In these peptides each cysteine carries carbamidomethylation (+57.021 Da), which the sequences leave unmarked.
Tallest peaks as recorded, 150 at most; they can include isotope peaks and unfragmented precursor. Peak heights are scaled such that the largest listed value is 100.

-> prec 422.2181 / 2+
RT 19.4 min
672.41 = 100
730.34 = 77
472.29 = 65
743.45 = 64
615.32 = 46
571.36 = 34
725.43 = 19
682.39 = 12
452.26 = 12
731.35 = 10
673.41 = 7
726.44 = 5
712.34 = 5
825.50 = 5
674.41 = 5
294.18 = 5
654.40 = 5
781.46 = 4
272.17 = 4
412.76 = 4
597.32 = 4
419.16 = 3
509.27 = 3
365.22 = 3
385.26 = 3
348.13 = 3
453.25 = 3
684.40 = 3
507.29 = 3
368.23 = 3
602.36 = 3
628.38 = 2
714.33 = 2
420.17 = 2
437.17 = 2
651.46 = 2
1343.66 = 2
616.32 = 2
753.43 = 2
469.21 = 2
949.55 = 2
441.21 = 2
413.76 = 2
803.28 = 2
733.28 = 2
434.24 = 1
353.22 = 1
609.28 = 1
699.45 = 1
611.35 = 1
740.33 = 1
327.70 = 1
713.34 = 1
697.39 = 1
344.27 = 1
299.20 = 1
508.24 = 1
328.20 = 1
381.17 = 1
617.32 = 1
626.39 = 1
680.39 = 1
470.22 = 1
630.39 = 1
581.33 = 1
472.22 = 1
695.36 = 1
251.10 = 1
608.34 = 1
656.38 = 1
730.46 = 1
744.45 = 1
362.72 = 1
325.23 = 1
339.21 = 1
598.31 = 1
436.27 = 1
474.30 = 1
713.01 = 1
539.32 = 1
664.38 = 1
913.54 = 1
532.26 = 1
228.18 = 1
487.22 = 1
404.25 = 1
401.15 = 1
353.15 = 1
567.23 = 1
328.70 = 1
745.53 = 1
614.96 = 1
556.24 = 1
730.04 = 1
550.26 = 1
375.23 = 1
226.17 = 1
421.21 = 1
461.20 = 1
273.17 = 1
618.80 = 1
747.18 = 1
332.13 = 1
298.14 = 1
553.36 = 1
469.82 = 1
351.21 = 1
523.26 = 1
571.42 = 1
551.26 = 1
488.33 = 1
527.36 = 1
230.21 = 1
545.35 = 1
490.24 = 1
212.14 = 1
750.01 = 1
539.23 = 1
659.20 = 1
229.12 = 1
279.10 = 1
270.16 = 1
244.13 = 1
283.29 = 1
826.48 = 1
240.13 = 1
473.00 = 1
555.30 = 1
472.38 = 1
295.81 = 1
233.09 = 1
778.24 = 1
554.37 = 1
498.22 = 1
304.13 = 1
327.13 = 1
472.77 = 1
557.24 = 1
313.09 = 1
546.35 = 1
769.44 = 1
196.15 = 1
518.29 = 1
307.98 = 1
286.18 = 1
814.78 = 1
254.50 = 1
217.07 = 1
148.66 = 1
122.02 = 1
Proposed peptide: LDYSAFK - 0.99
Molecular formula: C40H58N8O12; Monoisotopic mass: 842.4174 Da; Error: +5.0 ppm; Intensity explained: 28%; Cleavages seen: 5 of 6; Protein: Glycerol-3-phosphate dehydrogenase (AM587_10005591, W2GX94); Species: Phytophthora nicotianae; Stretches of unproven order: F6-K7
Peaks accounted for:
229.12,b2
294.18,y2
365.22,y3
434.24,y4-H2O
437.17,int. DYSA
452.26,y4
469.21,int. YSAF
470.22,int. YSAF isotope
550.26,b5
551.26,b5 isotope
615.32,y5
616.32,y5 isotope
617.32,y5 2nd isotope
712.34,y6-H2O
713.34,y6-H2O isotope
730.34,y6
731.35,y6 isotope
Probably mixed in: VATVSLPR [z=2] - y2 272.17, y3 385.26, y4 472.29, y5 571.36, y6 672.41, y7 743.45

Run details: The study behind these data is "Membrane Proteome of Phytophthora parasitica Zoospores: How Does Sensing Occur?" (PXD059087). The biological source of the sample is Phytophthora nicotianae. Experimental condition: material: zoospore flagella membrane fraction; time: zoospore stage; medium: V8 liquid medium, then 2% water agar for 7 days, zoospores released in water; extract: membrane-enriched (Mem-PER), SDS-PAGE gel band in-gel tryptic digest. The proteins underwent trypsin digestion. MS instrument: timsTOF Pro.